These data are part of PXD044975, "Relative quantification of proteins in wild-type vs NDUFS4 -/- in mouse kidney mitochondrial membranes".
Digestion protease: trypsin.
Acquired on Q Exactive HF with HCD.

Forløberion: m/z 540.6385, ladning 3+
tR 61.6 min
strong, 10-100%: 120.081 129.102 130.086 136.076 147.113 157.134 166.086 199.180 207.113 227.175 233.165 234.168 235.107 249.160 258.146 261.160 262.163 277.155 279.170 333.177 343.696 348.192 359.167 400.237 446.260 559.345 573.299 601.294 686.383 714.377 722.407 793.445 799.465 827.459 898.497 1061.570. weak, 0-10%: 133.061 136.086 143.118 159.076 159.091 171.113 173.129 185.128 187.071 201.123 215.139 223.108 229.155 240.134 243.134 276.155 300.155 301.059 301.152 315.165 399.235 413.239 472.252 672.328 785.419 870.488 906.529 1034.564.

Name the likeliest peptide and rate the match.
SDRLELLAYLLGEK, probability 0.99

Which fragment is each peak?
  147.113 y1
  276.155 y2
  333.177 y3
  446.260 y4
  559.345 y5
  722.407 y6
  793.445 y7
  906.529 y8
  359.167 b3
  472.252 b4
  601.294 b5
  301.152 b5^2+
  714.377 b6
  827.459 b7
  898.497 b8
  1061.570 b9
  129.102 y1-H2O
  130.086 y1-NH3
  258.146 y2-H2O
  315.165 y3-H2O
  573.299 a5
  686.383 a6
  799.465 a7
  143.118 internal LG-CO
  157.134 internal LA-CO
  159.076 internal GE-CO
  171.113 internal LG
  185.128 internal LA
  187.071 internal GE
  199.180 internal LL-CO
  207.113 internal AY-CO
  215.139 internal LE-CO
  227.175 internal LL
  235.107 internal AY
  243.134 internal LE
  249.160 internal YL-CO
  277.155 internal YL
  300.155 internal LGE
  348.192 internal LAY
  399.235 internal RLE
  413.239 internal LLGE
  136.076 imm. Y

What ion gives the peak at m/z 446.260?
m/z: 446.260 | Ion: y4 | Description: the last 4 residues (LGEK), charge 1+